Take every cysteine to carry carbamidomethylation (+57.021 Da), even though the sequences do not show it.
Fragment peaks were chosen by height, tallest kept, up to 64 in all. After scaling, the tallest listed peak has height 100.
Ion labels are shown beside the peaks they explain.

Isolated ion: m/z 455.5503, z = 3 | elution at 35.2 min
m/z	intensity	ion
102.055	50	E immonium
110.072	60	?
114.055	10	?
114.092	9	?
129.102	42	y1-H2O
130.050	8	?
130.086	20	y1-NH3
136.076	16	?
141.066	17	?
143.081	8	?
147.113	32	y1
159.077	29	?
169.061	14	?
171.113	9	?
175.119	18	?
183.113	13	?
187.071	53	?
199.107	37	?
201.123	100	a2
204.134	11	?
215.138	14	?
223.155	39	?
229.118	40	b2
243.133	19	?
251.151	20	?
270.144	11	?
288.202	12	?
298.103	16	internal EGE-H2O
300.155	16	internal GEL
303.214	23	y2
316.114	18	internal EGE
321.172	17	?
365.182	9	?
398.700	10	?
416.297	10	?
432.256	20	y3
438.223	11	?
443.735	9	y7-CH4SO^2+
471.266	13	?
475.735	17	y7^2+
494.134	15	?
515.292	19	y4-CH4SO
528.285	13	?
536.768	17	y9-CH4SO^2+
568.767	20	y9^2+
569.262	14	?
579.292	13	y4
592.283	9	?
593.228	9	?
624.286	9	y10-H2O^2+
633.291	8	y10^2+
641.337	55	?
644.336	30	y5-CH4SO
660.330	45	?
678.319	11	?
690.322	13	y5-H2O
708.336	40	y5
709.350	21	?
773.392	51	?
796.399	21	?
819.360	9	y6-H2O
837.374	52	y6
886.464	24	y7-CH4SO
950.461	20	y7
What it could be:
  VEGELEEM[Oxidation]ERK (0.99)
PTMs: oxidation on M8
Chemical formula: C55H93N15O23S
Calculated monoisotopic mass: 1363.6289 Da
Precursor mass error: +0.1 ppm
Matched intensity: 47%
Cleavages seen: 9 of 10
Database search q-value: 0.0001
Protein: Myosin-10 (Myh10, Q61879)
Position in protein: 871-881
Taxon: Mus musculus
Stretches of unproven order: G3-E4

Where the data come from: Species of origin: Mus musculus. The proteins were cleaved with trypsin. Instrument: Q Exactive Plus (fragmentation by HCD).